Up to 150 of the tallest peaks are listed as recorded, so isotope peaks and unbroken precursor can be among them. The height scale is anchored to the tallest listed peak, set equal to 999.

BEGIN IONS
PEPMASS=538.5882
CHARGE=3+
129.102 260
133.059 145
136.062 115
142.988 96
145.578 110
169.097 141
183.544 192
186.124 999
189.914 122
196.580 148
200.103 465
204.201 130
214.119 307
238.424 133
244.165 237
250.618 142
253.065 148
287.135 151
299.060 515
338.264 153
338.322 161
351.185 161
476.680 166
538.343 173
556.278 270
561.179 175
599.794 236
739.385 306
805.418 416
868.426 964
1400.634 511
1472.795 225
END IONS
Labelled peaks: 739.39 is y6, 868.43 is y7 +E, 556.28 is y10++ +SGV, 599.79 is y11++ +S, 1400.63 is y13 +DS, 214.12 is b2 +NV, 186.12 is a2
Rank 1: NVDSSSGVEQEHGIR (0.90)
Mods: none
Monoisotopic mass: 1612.7441 Da
Precursor mass error: -0.8 ppm
Intensity explained: 42%
Cleavages seen: 5 of 14
Precursor neutral mass: 1612.743 Da
Residues whose order the peaks leave open: N1-V2, D3-S4, S6-V8, Q10-R15

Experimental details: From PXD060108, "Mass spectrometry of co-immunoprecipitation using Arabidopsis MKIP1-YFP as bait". Origin (species): Arabidopsis thaliana. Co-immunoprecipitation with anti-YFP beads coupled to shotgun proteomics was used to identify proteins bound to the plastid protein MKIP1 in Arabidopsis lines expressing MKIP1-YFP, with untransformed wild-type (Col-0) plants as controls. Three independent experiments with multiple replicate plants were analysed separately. The peptides result from digestion with trypsin. The instrument used was Q Exactive. Peaks come from MaxQuant's processed lists, in which most multiply charged fragments are given as 1+.